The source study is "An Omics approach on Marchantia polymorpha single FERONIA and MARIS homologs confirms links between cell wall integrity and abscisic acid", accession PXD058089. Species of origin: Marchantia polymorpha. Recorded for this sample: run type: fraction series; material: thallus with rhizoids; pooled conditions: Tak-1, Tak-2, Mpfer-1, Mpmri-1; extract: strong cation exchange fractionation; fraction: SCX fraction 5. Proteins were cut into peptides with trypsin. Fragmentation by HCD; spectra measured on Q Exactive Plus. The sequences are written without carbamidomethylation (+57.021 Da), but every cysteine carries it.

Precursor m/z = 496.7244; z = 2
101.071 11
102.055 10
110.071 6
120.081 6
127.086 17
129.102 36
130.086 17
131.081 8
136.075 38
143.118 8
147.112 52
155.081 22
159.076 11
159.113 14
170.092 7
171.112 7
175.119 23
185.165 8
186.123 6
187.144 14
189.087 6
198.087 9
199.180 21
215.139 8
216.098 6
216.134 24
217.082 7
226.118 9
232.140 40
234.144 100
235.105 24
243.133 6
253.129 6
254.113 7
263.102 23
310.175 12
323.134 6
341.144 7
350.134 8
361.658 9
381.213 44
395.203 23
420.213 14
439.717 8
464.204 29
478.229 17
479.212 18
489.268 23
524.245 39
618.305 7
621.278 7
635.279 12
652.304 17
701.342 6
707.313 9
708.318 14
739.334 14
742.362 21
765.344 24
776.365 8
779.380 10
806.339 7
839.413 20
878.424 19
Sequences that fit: {"[Gln->pyro-Glu]-QAASQEYGR": "99%"}
Mods: cyclisation to pyroglutamate on the N-terminus | Elemental formula: C41H61N13O16 | Theoretical neutral mass: 991.4359 Da | Cleavages seen: 6 of 8 | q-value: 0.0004 | Source protein: GMP synthase [glutamine-hydrolyzing] (AXG93_1200s1670, A0A176WLP6) | Location: 112-120 | Organism: Marchantia polymorpha
Fragment ions:
y_1	175.12
y_2	232.14
y_3	395.20
y_4	524.25
y_5	652.30
y_6	739.33
b_3	254.11
b_4	341.14
y_5-17	635.28
y_6-17(2+)	361.66
b_4-18	323.13
a_2	155.08
a_3	226.12
int(EYG)	350.13
Q immonium	101.07
E immonium	102.06
Y immonium	136.08